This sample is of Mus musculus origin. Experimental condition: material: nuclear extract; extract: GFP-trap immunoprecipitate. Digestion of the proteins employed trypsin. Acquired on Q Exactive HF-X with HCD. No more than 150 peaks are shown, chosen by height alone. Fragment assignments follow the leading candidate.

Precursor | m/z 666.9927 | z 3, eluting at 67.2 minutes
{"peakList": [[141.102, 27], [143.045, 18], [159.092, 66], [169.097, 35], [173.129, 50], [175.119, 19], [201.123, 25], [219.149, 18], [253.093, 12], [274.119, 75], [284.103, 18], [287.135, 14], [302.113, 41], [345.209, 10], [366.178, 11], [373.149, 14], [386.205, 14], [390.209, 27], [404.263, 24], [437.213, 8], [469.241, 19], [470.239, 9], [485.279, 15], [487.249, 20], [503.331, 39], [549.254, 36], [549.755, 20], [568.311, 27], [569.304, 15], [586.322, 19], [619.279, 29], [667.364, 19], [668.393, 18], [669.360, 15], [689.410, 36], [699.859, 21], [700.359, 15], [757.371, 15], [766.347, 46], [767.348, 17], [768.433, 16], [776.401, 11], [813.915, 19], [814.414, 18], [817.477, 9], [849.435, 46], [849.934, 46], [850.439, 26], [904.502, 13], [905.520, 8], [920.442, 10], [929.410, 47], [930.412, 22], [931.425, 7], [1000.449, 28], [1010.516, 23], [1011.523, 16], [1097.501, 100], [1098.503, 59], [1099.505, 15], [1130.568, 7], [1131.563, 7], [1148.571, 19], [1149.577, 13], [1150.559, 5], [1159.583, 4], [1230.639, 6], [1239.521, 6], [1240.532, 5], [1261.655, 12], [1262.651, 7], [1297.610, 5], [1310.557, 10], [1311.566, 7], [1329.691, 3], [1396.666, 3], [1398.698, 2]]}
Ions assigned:
404.263: y3
503.331: y4
689.410: y5
345.209: y5(2+)
817.477: y7
904.502: y8
1148.571: y10
1261.655: y11
699.859: y12(2+)
757.371: y13(2+)
813.915: y14(2+)
849.435: y15(2+)
302.113: b2
373.149: b3
1239.521: b11
1310.557: b12
1130.568: y10-H2O
284.103: b2-H2O
274.119: a2
366.178: int. LDH
437.213: int. ALDH
159.092: imm(W)
700.359: y12(2+) 13C
814.414: y14(2+) 13C
849.934: y15(2+) 13C
850.439: y15(2+) 13C2
1131.563: y10-H2O 13C
1149.577: y10 13C
1240.532: b11 13C
1262.651: y11 13C
1311.566: b12 13C
First choice: DWALDHLEDSGAWVTRK
Confidence: high, 99%
Modifications: none
Chemical formula: C89H131N25O28
Matched intensity: 41%
Backbone bonds with an ion: 12 of 16
Protein: Actin-related protein 5 (Actr5, Q80US4)
Location: 540-556
Species: Mus musculus
Measured neutral mass: 1997.956 Da
Order not shown by the fragments: D1-W2, E8-D9, T15-K17